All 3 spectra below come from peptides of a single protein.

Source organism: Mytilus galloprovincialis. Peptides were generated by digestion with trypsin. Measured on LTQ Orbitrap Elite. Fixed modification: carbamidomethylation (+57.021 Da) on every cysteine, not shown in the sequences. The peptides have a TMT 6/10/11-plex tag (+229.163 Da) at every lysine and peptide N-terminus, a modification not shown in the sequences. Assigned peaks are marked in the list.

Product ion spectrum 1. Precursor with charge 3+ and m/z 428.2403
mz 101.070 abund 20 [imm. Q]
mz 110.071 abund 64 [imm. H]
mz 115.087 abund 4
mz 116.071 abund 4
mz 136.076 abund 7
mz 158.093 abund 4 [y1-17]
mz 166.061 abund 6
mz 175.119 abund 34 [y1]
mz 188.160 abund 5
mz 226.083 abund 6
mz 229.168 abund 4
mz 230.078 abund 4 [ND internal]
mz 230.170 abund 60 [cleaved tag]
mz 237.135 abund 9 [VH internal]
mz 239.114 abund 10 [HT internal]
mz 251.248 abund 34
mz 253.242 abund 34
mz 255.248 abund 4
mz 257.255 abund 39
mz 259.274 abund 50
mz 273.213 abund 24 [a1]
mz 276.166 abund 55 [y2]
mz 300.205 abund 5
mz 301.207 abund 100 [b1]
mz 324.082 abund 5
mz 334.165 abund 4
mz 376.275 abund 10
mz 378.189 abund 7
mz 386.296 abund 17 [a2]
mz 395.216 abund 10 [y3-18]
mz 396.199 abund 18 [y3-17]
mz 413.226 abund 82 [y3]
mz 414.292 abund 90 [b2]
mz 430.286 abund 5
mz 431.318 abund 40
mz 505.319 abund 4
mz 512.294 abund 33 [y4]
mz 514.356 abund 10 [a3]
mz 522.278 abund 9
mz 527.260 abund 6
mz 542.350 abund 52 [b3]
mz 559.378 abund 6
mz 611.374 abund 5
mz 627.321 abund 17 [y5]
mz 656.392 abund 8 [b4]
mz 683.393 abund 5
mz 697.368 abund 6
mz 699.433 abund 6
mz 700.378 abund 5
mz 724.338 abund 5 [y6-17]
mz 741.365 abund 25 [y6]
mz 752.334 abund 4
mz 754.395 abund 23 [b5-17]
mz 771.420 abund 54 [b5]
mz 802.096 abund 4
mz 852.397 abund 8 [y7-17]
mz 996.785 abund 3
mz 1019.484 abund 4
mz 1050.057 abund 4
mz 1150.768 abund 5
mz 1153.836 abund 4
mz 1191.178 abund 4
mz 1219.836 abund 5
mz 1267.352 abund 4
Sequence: ALQNDVHTR, probability 99%

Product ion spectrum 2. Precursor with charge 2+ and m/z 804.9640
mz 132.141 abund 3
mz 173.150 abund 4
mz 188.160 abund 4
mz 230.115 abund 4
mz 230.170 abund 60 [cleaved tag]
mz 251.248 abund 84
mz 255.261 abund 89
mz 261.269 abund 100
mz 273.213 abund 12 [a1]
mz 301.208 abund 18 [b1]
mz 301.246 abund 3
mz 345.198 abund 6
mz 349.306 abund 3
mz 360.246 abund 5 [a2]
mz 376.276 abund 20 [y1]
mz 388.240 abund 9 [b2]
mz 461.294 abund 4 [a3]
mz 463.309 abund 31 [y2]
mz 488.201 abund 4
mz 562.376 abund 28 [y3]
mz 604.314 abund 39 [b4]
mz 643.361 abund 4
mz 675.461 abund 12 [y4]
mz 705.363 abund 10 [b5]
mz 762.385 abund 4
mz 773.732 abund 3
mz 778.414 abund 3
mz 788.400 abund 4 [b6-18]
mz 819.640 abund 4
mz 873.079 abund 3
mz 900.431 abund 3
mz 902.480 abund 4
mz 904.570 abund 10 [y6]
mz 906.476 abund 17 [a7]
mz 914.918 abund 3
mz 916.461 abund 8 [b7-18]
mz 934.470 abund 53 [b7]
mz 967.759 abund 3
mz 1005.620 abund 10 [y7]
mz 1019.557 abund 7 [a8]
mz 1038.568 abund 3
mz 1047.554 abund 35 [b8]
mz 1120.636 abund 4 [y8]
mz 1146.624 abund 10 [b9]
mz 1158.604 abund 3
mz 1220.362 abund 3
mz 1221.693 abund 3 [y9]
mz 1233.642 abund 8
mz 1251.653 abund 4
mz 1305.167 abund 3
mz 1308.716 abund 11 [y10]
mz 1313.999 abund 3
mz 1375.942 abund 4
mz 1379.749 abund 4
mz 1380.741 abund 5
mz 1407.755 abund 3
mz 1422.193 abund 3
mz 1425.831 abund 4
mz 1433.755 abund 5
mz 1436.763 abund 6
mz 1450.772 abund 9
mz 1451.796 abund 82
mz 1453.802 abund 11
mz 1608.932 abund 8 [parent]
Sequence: ASTDTTQIVSK, probability 99%

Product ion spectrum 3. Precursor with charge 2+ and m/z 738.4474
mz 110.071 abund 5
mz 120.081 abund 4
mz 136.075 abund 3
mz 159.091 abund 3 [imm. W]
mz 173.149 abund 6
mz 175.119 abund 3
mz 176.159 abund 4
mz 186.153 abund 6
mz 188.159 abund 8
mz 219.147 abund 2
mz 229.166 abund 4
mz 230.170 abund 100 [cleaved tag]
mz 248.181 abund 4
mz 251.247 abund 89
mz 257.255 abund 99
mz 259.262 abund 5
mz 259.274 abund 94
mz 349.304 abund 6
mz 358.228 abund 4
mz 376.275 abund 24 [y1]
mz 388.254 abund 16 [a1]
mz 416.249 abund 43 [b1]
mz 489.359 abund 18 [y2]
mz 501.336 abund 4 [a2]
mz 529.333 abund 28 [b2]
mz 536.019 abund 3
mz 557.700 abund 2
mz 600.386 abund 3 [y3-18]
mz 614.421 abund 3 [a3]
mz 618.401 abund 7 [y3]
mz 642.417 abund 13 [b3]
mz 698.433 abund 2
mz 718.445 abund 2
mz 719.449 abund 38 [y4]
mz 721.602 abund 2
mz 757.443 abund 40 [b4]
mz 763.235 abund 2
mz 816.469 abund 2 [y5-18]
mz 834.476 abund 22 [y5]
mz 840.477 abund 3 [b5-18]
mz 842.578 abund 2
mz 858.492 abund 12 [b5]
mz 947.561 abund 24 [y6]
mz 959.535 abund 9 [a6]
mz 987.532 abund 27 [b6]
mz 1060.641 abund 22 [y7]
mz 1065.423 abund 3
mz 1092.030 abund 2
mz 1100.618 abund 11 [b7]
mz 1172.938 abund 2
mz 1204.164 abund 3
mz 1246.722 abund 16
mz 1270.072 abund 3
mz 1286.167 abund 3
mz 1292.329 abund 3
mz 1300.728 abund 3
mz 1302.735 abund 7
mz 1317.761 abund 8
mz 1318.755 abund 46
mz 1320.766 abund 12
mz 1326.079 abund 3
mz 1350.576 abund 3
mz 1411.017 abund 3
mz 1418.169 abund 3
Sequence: WLLDTEIK, probability 99%

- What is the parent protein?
  Nesprin-1 (MGAL_10B088968, A0A8B6F2T3).